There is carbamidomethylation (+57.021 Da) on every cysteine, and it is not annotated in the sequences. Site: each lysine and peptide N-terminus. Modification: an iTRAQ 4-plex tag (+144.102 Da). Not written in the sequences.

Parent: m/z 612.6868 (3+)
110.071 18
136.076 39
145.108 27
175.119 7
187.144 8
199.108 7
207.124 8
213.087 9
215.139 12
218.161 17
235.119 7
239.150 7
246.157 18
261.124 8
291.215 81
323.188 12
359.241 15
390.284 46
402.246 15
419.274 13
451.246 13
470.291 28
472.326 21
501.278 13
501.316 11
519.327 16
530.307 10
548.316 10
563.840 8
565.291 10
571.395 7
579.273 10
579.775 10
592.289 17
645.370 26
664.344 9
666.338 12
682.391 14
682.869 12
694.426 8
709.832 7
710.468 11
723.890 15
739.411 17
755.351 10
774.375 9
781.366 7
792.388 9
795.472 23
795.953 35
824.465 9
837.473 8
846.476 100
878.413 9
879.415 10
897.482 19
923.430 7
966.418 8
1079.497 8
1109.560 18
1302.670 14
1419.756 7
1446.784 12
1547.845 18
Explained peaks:
291.215 y(1)
390.284 y(2)
519.327 y(3)
682.391 y(4)
897.482 y(6)
1109.560 y(8)
682.869 y(10) 2+
739.411 y(11) 2+
795.953 y(12) 2+
246.157 b(1)
359.241 b(2)
472.326 b(3)
571.395 b(4)
470.291 b(7) 2+
1446.784 b(11)
723.890 b(11) 2+
501.316 y(3)-H2O
710.468 b(5)-NH3
218.161 a(1)
213.087 internal-PD
136.076 imm. Y
145.108 cleaved tag
Proposed peptide: TLIVRPDNTYEVK
Confidence in the match: 99%
Backbone bonds with an ion: 10 of 12
Source protein: Calreticulin (Calr, P14211)
Species: Mus musculus
Cleavage: one end was not made by the enzyme
Order not fixed by the main ion series: P6-D7, N8-T9

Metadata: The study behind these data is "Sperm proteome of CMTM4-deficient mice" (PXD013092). Species: Mus musculus. Conditions of this sample: material: sperm; itraq mix: Cmtm4 knockout and wild type. Proteolytic enzyme: trypsin. The instrument used was Q Exactive.